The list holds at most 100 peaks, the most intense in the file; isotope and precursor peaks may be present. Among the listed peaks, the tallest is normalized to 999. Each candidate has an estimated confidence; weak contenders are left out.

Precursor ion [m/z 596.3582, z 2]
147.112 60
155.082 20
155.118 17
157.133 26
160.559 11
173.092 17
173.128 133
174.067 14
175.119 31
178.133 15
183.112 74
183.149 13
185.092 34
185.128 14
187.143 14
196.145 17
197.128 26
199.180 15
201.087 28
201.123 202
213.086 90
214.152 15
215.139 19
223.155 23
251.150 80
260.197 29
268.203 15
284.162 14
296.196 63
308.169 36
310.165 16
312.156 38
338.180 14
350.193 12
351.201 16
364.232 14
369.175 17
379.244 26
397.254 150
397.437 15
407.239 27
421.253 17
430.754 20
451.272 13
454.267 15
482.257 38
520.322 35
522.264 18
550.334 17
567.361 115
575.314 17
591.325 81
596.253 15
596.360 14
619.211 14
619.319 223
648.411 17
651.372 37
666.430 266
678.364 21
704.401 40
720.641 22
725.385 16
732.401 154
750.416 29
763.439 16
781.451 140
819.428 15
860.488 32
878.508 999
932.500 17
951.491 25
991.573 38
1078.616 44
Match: ISIPDVGLHLK - near certain, 99%
Monoisotopic mass: 1190.7023 Da; Matched intensity: 73%; Bonds covered: 9 of 10; Source protein: Neuroblast differentiation-associated protein AHNAK (AHNAK, Q09666); Location: 1451-1461; Stretches of unproven order: G7-L8
Ions assigned: 147.112 (y1+), 173.128 (a2+), 183.112 (b2-H2O+), 185.092 (internal PD-CO), 201.123 (b2+), 213.086 (internal PD), 223.155 (internal LH-CO), 251.150 (internal LH), 260.197 (y2+), 296.196 (b3-H2O+), 308.169 (internal GLH), 312.156 (internal PDV), 364.232 (internal LHL), 369.175 (internal PDVG), 379.244 (y3-H2O+), 397.254 (y3+), 407.239 (internal VGLH), 421.253 (internal GLHL), 430.754 (y8-H2O++), 482.257 (internal PDVGL), 550.334 (y5-NH3+), 567.361 (y5+), 596.360 (parent++), 619.319 (internal PDVGLH), 666.430 (y6+), 763.439 (y7-H2O+), 781.451 (y7+), 878.508 (y8+), 1078.616 (y10+)

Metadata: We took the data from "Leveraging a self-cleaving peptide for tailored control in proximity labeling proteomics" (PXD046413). Biological source: Homo sapiens. The sample: material: cells; extract: streptavidin pull-down of biotinylated proteins. Cleavage enzyme: trypsin. The instrument was Q Exactive HF. Multiply charged fragments may be listed at their singly charged m/z, since the data were charge-deconvoluted.